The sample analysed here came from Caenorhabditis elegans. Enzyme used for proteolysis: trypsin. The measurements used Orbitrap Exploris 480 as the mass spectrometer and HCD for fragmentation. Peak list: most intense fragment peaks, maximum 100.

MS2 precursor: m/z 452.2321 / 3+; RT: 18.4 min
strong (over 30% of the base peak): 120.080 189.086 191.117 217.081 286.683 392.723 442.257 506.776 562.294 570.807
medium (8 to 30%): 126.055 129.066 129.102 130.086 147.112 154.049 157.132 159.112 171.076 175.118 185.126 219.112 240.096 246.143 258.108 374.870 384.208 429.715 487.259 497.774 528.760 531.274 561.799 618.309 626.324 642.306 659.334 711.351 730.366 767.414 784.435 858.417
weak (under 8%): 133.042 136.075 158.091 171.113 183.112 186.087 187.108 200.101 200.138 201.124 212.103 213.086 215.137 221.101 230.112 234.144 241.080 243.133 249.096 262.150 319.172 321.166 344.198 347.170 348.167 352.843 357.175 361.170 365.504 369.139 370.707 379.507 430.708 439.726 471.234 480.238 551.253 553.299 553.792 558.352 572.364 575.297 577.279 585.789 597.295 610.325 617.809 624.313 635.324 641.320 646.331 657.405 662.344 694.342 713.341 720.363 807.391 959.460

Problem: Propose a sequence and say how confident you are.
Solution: LANPTFSHPSQR (confidence 99%)

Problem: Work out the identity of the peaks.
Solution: imm(F) (120.080); a2 (157.132); y1-NH3 (158.091); y1 (175.118); b2 (185.126); y6-H2O++ (347.170); y9+++ (352.843); y7++ (429.715); y8-H2O++ (471.234); y8++ (480.238); y4 (487.259); y9++ (528.760); y10-NH3++ (577.279); y10++ (585.789); y5 (624.313); b6-H2O (626.324); y6 (711.351); y7 (858.417); y8 (959.460)